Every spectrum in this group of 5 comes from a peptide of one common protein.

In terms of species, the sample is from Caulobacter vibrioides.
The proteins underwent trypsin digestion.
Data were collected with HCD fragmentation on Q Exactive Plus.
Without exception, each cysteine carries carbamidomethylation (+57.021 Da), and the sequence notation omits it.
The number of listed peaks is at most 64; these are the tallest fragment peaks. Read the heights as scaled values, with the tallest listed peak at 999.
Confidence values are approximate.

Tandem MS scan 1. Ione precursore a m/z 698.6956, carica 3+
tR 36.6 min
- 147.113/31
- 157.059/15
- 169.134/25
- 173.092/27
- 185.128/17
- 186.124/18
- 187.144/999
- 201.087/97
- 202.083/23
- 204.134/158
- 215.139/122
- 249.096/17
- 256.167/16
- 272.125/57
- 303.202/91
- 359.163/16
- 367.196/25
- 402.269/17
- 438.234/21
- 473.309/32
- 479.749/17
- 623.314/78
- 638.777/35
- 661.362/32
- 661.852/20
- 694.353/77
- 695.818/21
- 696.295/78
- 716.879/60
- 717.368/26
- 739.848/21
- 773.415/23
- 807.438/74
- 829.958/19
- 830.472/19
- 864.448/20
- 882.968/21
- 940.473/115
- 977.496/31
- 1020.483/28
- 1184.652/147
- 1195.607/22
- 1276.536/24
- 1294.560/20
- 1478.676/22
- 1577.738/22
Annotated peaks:
ion	m/z
y1 +K	147.113
y2 +G	204.134
y3 +Y	367.196
y4 +A	438.234
y6 +GQ	623.314
y7 +A	694.353
y8 +L	807.438
y14++	716.879
y15++ +I	773.415
y16++ +L	829.958
b2 +SN	202.083
b9	1020.483
b17++	864.448
y2-H2O	186.124
Best candidate: SNM[+15.9949]SLISRDPAVLAGQAYGK 99%

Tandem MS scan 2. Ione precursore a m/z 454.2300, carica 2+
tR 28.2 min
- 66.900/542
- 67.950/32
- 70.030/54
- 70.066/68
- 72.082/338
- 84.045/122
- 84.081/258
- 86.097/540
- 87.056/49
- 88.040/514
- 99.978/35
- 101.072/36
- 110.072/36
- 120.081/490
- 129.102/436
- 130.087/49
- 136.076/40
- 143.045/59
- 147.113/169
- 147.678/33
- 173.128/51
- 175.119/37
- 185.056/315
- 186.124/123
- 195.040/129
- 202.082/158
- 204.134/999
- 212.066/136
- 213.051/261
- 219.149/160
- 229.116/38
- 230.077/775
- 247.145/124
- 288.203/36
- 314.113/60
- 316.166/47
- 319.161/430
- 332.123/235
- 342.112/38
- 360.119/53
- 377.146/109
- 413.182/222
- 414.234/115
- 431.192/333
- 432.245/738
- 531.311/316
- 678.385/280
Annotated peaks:
ion	m/z
y1 +K	147.113
y2 +G	204.134
y3 +D	319.161
y4 +L	432.245
y5 +V	531.311
y6 +F	678.385
b2 +DN	230.077
b3 +F	377.146
y1-H2O	129.102
y1-NH3	130.087
y2-H2O	186.124
y4-H2O	414.234
b2-H2O	212.066
b2-NH3	213.051
b3-NH3	360.119
a1	88.040
a2	202.082
FV-CO internal	219.149
LD internal	229.116
FV internal	247.145
immonium V	72.082
immonium K-NH3	84.081
immonium L/I	86.097
immonium N	87.056
immonium F	120.081
Best candidate: DNFVLDGK 99%

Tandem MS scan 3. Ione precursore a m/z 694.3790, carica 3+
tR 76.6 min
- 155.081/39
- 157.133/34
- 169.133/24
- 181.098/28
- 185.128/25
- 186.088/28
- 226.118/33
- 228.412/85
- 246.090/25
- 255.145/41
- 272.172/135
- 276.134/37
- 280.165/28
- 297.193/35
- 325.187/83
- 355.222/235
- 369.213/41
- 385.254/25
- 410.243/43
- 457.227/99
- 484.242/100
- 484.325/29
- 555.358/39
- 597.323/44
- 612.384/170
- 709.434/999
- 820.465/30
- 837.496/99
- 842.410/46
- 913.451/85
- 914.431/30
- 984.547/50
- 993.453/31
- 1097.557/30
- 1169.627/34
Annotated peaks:
ion	m/z
y2 +PR	272.172
y3 +I	385.254
y4 +V	484.325
y5 +A	555.358
y6 +G	612.384
y7 +P	709.434
y7++	355.222
y8 +Q	837.496
y9 +F	984.547
y11 +NA	1169.627
b2 +IA	185.128
b11	1097.557
y2-NH3	255.145
y8-NH3	820.465
a2	157.133
PG internal	155.081
NA internal	186.088
QP internal	226.118
MN internal	246.090
FQ internal	276.134
PGAV internal	325.187
APTV internal	369.213
PTVAD internal	484.242
PTVADL internal	597.323
Best candidate: IAPTVADLMNAFQPGAVIPR 98%

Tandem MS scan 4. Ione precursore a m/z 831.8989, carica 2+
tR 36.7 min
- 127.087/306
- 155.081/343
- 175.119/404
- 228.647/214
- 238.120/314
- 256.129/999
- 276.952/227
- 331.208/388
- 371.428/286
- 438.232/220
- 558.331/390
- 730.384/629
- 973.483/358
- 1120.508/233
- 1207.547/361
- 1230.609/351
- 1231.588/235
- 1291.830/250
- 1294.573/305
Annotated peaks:
ion	m/z
y1 +R	175.119
y3 +GV	331.208
y5 +QV	558.331
y7 +GD	730.384
y9 +GW	973.483
y10 +M[+15.9949]	1120.508
y11 +S	1207.547
y12 +S	1294.573
b2 +GP	155.081
b3 +T	256.129
b3-H2O	238.120
b5-H2O	438.232
a2	127.087
Best candidate: GPTLSSM[+15.9949]GWGDQVGVR 99%

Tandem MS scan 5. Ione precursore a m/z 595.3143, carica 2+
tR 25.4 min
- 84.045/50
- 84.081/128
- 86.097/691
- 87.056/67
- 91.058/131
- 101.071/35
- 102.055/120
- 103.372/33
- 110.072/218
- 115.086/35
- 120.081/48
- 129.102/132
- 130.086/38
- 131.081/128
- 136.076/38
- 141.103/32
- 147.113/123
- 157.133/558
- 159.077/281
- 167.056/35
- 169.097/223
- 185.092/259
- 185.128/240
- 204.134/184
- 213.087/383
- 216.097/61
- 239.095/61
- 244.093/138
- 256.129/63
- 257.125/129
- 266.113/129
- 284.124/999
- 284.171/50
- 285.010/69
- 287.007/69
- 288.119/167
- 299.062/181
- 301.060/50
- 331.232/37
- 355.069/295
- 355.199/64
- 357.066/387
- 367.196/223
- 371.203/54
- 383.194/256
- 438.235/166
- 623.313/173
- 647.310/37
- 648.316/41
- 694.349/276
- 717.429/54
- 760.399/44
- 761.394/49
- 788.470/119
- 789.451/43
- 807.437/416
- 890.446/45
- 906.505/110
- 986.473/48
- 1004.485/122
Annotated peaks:
ion	m/z
y1 +K	147.113
y2 +G	204.134
y3 +Y	367.196
y4 +A	438.235
y6 +GQ	623.313
y7 +A	694.349
y8 +L	807.437
y9 +V	906.505
b2 +DP	213.087
b3 +A	284.124
b4 +V	383.194
y1-H2O	129.102
y1-NH3	130.086
b3-H2O	266.113
a2	185.092
a3	256.129
a4	355.199
PA-CO internal	141.103
LA-CO internal	157.133
PA internal	169.097
LA internal	185.128
AGQ internal	257.125
immonium Q-NH3	84.045
immonium K-NH3	84.081
immonium L/I	86.097
immonium Q	101.071
immonium Y	136.076
Best candidate: DPAVLAGQAYGK 99%

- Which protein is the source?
  Fumarylacetoacetate hydrolase family protein (xylX, A0A0H3C4T2).

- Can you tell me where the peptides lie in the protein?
  IAPTVADLMNAFQPGAVIPR (42-61), GPTLSSMGWGDQVGVR (180-195), DNFVLDGK (280-287), SNMSLISRDPAVLAGQAYGK (288-307), DPAVLAGQAYGK (296-307).

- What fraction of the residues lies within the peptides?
  17%, that is 64 of 384 residues.